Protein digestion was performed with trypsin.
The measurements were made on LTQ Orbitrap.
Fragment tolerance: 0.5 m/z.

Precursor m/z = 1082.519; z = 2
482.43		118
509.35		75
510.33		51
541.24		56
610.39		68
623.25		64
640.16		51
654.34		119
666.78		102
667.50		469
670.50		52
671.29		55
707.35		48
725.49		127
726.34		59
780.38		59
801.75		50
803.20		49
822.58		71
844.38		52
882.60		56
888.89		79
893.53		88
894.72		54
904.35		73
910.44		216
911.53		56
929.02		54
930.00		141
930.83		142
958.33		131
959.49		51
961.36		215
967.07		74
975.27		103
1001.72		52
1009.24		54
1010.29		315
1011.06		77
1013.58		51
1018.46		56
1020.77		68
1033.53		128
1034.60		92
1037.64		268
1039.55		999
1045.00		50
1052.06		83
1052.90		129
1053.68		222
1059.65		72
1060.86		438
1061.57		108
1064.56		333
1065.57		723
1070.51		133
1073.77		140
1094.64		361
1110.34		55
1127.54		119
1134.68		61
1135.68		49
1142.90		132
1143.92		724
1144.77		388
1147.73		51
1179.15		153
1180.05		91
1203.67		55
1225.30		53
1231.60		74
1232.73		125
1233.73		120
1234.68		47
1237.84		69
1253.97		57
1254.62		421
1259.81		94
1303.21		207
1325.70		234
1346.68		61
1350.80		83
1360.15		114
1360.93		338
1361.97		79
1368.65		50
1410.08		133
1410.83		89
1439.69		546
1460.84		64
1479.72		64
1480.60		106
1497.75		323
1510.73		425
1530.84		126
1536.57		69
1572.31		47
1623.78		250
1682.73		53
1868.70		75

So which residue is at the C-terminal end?
Arginine, written R.

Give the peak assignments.
482.43	y3+
541.24	b6+
610.39	y4+
654.34	b7+ or y11-H2O++
667.50	y5+
725.49	b8+
726.34	b8+ M+1
780.38	y6+
822.58	b9-NH3+
882.60	a10+
893.53	b10-NH3+
894.72	b10-NH3+ M+1
910.44	b10+
911.53	b10+ M+1
1037.64	y8+
1070.51	b11+
1073.77	prec-H2O++
1094.64	y9+
1127.54	b12+
1254.62	y10+
1325.70	y11+
1439.69	y12+
1479.72	b15-H2O+
1497.75	b15+
1510.73	y13+
1623.78	y14+
1682.73	b17+

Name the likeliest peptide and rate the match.
DVGGIVLANAC[Carbamidomethyl]GPC[Carbamidomethyl]IGQWDR[Label:13C(6)]
Confidence: high
Not ruled out: none

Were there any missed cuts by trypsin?
No.

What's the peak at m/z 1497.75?
m/z 1497.75 is labelled b15+, which refers to the first 15 residues (DVGGIVLANACGPCI), charge 1+.

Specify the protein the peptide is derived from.
Aconitate hydratase, mitochondrial (Aco2, Q99KI0), residues 438 to 457.

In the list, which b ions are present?
b6, b8, b10, b11, b12, b15 and b17.